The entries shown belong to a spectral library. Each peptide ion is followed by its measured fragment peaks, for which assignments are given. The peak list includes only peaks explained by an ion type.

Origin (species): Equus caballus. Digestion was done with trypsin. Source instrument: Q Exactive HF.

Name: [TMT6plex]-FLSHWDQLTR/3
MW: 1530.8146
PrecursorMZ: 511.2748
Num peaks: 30
110.072 999 H immonium
120.081 36 F immonium
158.092 49 y1-NH3
159.092 623 W immonium
175.119 174 y1
230.170 133 cleaved tag
244.093 84 internal DQ
259.140 66 y2-NH3
276.166 55 y2
349.243 67 a1
357.710 27 b4++
372.224 30 y3-NH3
377.238 249 b1
389.250 65 y3
430.172 35 internal WDQ
462.327 62 a2
490.322 304 b2
499.298 31 y4-H2O
500.282 64 y4-NH3
508.263 71 b6++
517.309 311 y4
549.359 97 a3
559.344 165 b3-H2O
577.354 519 b3
615.308 26 y5-NH3
632.336 311 y5
686.418 89 a4
696.402 33 b4-H2O
714.413 99 b4
818.415 262 y6
Reliability: 99%

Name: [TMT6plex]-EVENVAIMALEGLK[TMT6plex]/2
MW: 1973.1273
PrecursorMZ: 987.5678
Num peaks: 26
230.170 999 cleaved tag
331.218 128 a1
359.212 333 b1
376.275 519 y1
430.286 86 a2
458.281 184 b2
489.360 102 y2
546.381 301 y3
559.328 59 a3
587.323 220 b3
673.372 60 a4
675.423 158 y4
701.367 356 b4
772.440 119 a5
788.508 128 y5
800.435 274 b5
859.545 150 y6
871.472 393 b6
979.061 85 p-NH3++
984.556 257 b7
990.586 212 y7
1103.670 116 y8
1115.596 152 b8
1174.706 183 y9
1186.633 138 b9
1428.760 59 b11
Reliability: 99%

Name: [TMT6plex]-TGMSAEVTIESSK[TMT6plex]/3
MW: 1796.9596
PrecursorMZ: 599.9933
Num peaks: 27
183.113 97 internal VT-H2O
187.144 208 internal TI-CO
201.087 59 internal AE
201.123 71 internal VT
215.139 125 internal TI
230.170 563 cleaved tag
243.134 45 internal IE
331.218 55 b1
376.276 446 y1
388.239 48 b2
463.308 312 y2
519.280 124 b3
550.340 700 y3
588.302 99 b4-H2O
606.312 225 b4
649.353 89 a5
661.371 141 y4-H2O
677.349 408 b5
679.383 658 y4
778.397 157 a6
792.466 155 y5
806.391 999 b6
877.465 46 a7
893.514 107 y6
905.460 200 b7
988.497 261 b8-H2O
1006.507 155 b8
Reliability: 99%

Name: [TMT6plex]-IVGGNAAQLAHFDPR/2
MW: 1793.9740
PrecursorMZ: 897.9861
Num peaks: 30
110.072 43 H immonium
112.087 11 R-NH3 immonium
158.092 16 y1-NH3
175.119 148 y1
230.170 178 cleaved tag
254.161 27 y2-H2O
255.145 54 y2-NH3
272.171 999 y2
315.259 85 a1
343.254 123 b1
400.161 28 internal HFD
442.322 53 b2
471.198 16 internal AHFD
499.343 16 b3
556.365 11 b4
642.412 12 a5
670.408 36 b5
713.450 12 a6
741.444 43 b6
762.411 13 b13++
812.482 48 b7
912.545 13 a8
940.540 79 b8
1053.625 59 b9
1124.661 62 b10
1261.721 19 b11
1353.666 21 y13
1452.730 27 y14
1506.791 13 b13-NH3
1523.816 103 b13
Reliability: 99%

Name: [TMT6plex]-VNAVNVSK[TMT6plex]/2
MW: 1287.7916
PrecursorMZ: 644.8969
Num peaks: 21
230.170 999 cleaved tag
285.155 40 internal NAV
301.244 257 a1
329.238 279 b1
376.276 193 y1
443.281 244 b2
463.308 274 y2
486.324 164 a3
514.319 282 b3
562.376 113 y3
585.390 58 a4
613.389 157 b4
636.389 149 p-NH3++
676.419 310 y4
727.430 275 b5
775.488 141 y5
798.502 31 a6
826.498 191 b6
846.524 127 y6
913.531 71 b7
960.567 247 y7
Reliability: 99%